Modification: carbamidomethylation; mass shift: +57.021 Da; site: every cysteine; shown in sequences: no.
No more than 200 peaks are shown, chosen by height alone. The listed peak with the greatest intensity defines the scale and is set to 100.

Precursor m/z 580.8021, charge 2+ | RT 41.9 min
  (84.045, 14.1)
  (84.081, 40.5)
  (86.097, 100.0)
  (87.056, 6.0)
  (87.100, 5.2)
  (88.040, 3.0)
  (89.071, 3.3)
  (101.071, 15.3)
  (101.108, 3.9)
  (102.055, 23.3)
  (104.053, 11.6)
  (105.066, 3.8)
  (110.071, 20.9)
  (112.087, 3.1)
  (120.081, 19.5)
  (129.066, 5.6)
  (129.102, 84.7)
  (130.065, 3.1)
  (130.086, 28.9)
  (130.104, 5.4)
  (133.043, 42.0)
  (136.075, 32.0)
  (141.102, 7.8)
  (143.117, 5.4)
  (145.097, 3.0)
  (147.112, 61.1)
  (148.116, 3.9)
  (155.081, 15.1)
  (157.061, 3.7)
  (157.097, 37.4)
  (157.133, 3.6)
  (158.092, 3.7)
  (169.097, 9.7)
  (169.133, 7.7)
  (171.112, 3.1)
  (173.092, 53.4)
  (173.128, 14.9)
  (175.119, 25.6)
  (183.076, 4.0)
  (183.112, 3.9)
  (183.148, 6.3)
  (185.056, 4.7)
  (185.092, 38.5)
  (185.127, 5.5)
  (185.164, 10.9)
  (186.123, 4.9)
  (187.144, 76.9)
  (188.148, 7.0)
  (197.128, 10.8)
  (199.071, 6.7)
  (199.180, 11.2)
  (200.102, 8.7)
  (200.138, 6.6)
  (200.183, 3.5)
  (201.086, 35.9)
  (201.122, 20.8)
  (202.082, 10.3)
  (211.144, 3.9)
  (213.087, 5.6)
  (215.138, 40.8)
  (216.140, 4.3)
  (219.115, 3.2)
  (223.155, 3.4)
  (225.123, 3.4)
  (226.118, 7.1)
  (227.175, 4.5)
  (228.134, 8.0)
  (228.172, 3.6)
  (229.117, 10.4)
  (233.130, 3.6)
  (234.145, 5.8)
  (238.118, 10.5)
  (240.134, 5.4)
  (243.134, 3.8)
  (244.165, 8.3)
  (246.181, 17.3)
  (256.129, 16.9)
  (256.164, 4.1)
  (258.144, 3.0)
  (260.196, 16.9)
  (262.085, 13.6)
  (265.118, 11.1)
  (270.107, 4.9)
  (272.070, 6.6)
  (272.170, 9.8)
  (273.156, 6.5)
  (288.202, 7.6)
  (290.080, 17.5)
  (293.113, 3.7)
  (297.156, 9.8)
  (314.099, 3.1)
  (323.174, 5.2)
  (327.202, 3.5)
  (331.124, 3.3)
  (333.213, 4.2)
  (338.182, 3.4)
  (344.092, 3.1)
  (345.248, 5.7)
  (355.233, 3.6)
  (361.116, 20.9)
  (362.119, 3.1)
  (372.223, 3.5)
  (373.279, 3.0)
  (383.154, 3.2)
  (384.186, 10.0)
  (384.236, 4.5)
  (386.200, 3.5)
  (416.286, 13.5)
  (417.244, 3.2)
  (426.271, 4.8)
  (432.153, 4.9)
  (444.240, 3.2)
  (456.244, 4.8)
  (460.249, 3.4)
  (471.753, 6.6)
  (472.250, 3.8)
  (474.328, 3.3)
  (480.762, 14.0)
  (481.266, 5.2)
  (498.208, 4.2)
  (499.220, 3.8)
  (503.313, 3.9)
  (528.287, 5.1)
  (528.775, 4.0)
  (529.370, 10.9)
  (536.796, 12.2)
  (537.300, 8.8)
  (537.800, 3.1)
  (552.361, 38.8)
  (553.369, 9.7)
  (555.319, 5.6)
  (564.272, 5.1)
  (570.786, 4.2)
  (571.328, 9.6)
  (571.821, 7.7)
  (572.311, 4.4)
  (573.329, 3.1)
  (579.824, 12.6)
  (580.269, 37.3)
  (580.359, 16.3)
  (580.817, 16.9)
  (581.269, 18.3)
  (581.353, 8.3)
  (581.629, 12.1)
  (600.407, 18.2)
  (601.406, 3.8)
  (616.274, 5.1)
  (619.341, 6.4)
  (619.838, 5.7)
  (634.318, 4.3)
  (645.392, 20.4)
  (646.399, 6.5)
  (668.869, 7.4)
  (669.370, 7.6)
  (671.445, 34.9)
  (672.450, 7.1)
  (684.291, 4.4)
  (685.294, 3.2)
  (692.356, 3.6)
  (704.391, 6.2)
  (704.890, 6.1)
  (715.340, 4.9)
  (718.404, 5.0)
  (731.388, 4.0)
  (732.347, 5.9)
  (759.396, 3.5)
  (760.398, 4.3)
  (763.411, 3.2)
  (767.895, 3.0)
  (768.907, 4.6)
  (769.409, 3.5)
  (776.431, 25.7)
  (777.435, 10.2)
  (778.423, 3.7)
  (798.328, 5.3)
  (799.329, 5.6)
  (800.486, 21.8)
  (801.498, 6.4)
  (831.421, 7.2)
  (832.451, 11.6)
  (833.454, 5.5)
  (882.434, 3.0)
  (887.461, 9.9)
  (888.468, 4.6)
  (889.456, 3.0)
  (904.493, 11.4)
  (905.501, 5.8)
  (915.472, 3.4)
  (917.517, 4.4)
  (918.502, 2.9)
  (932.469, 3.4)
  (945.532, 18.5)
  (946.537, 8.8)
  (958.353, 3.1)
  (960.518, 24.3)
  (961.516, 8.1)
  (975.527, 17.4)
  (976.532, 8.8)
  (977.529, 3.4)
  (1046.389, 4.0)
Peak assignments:
m/z 84.045: immonium E-H2O
m/z 84.081: immonium K-NH3
m/z 86.097: immonium L/I
m/z 87.100: immonium L/I 13C
m/z 101.108: immonium K
m/z 102.055: immonium E
m/z 129.102: y1-H2O
m/z 130.086: y1-NH3
m/z 130.104: y1-H2O 13C
m/z 133.043: immonium C(cam)
m/z 147.112: y1
m/z 148.116: y1 13C
m/z 173.092: a2
m/z 183.076: b2-H2O
m/z 201.086: b2
m/z 228.172: y2-H2O
m/z 246.181: y2
m/z 256.164: int. AAL
m/z 327.202: int. AALA
m/z 345.248: y3
m/z 355.233: int. ALAV
m/z 361.116: b3
m/z 362.119: b3 13C
m/z 416.286: y4
m/z 432.153: int. CEAA
m/z 471.753: y9-H2O^2+
m/z 472.250: y9-H2O^2+ 13C
m/z 480.762: y9^2+
m/z 481.266: y9^2+ 13C
m/z 529.370: y5
m/z 600.407: y6
m/z 601.406: y6 13C
m/z 671.445: y7
m/z 672.450: y7 13C
m/z 800.486: y8
m/z 960.518: y9
m/z 961.516: y9 13C
Possible identities: {"AECEAALAVVK": "secure"}
Modified residues: only the fixed ones | Bonds covered: 9 of 10 | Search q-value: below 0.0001 | Residues the ladder does not order: A1-E2
Apparently also in the isolation window: SPAQMGNTLLK (2+), giving b2 185.092, b3 256.129, y2 260.196, y3 373.279, b4 384.186, y4 474.328, y6 645.392, y7 776.431, y8 904.493, y9 975.527

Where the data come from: The sample was prepared from Nasonia vitripennis. The protein sample was treated with trypsin for digestion. The instrument was Q Exactive HF.